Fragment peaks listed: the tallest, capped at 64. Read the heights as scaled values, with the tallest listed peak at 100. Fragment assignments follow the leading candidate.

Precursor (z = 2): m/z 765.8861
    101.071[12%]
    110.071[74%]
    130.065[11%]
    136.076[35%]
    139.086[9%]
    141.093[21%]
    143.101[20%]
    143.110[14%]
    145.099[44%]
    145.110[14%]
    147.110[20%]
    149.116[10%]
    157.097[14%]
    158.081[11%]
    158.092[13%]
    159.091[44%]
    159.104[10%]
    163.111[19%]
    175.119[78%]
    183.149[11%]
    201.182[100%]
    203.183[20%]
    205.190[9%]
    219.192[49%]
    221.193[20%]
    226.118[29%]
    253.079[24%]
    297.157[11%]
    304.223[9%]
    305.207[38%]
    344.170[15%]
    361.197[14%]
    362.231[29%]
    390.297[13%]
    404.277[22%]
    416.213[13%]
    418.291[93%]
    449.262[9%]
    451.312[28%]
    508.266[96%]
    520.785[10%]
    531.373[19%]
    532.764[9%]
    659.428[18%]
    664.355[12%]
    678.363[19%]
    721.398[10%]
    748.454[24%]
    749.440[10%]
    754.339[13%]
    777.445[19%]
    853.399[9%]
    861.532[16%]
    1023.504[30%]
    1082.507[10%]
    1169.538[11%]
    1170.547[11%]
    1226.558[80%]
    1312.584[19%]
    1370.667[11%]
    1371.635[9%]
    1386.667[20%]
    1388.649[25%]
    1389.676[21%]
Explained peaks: 175.119 is y1; 361.197 is y2; 508.266 is y3; 754.339 is y5; 853.399 is y6; 1082.507 is y8; 1169.538 is y9; 362.231 is b1; 449.262 is b2; 678.363 is b4; 777.445 is b5; 1023.504 is b7; 158.092 is y1-NH3; 344.170 is y2-NH3; 749.440 is a5; 416.213 is internal-STQV; 101.071 is Q immonium; 159.091 is W immonium; 1170.547 is y9 isotope
Proposed sequence: [+304.2054]-GSTQVMDFWR (99%)
Modifications: an iTRAQ 8-plex tag on the N-terminus; Elemental formula: C61[13C]7H103N18[15N]O19S; Theoretical neutral mass: 1529.7604 Da; Error: -1.8 ppm; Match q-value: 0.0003; Organism: Penaeus vannamei; Observed mass: 1529.758 Da; Order taken from the database: T3-Q4, M6-D7

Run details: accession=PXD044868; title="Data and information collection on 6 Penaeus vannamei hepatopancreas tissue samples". Sample organism: Penaeus vannamei. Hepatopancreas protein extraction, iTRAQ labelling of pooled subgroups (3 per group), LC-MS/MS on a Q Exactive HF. Sample conditions: material: hepatopancreas; treatment: white spot syndrome virus infection; time: 12 h post infection. Enzyme: trypsin. Mass spectrometer: Q Exactive HF.